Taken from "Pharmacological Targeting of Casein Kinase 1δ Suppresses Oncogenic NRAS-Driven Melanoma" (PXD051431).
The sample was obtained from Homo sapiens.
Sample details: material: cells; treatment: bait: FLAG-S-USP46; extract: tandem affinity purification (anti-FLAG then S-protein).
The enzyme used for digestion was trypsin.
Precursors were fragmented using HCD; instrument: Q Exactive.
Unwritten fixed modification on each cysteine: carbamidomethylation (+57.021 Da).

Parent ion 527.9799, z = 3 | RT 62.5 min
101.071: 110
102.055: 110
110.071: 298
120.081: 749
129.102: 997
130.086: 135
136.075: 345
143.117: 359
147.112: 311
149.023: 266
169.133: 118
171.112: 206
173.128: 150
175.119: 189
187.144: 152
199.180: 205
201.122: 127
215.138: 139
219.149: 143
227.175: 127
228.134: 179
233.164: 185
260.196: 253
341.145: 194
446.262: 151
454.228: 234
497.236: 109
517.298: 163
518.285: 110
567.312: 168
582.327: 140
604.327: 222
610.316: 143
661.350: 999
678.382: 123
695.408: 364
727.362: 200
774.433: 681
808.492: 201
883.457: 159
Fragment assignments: 102.055 immonium E; 129.102 y1-H2O; 130.086 y1-NH3; 147.112 y1; 260.196 y2; 341.145 PEN internal; 446.262 y4; 454.228 PENL internal; 517.298 y5; 567.312 PENLL internal; 582.327 b5; 604.327 y6; 661.350 y7; 678.382 b6-NH3; 695.408 b6; 774.433 y8; 808.492 b7
Call: IKPENLLLGSAGELK
Match confidence: 0.99
Modified residues: none
Molecular formula: C71H124N18O22
Error: +2.6 ppm
Intensity explained: 53%
Backbone bonds with an ion: 9 of 14
Observed mass: 1580.918 Da
Peptide ends: one end was not made by the enzyme
Order not shown by the fragments: I1-N5, G12-E13